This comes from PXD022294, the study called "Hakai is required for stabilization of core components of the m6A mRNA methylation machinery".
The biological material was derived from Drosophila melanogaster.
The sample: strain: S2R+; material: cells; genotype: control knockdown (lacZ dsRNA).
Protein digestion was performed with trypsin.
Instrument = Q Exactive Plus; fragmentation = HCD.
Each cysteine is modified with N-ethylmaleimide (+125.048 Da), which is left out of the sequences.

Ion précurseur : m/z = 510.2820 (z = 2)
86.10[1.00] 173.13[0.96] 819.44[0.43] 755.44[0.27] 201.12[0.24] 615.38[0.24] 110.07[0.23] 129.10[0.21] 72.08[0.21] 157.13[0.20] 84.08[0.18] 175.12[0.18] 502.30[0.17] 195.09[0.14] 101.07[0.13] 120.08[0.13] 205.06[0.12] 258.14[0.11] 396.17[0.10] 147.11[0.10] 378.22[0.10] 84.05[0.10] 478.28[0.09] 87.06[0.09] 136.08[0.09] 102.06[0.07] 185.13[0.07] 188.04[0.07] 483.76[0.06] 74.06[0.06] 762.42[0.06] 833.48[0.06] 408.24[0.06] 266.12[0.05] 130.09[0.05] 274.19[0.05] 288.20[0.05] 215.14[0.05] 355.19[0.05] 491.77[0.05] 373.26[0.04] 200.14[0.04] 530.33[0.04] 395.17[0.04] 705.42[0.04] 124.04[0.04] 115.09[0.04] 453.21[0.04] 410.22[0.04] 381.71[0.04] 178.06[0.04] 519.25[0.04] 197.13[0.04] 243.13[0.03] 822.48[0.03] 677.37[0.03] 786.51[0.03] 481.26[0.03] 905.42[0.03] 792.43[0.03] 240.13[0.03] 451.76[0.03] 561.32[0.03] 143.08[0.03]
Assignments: 86.10 imm(L/I), 173.13 a2, 819.44 y7, 755.44 y7-64, 201.12 b2, 615.38 y5, 72.08 imm(V), 175.12 y1, 502.30 y4, 205.06 int(GM[Oxidation]), 258.14 b3, 378.22 y7-64^2+, 84.05 imm(E-18), 478.28 precursor-64^2+, 102.06 imm(E), 762.42 y6, 274.19 y2, 215.14 int(IE-28), 373.26 y3, 410.22 y7^2+, 381.71 y6^2+, 243.13 int(IE), 240.13 b3-18
Best match: SLGM[Oxidation]IEVVR
Chance of being right: 0.99
Mods: oxidation on M4
Formula: C43H78N12O14S
Calculated monoisotopic mass: 1018.5481 Da
Precursor error: +1.3 ppm
Bond coverage: 7 of 8
Organism: Drosophila melanogaster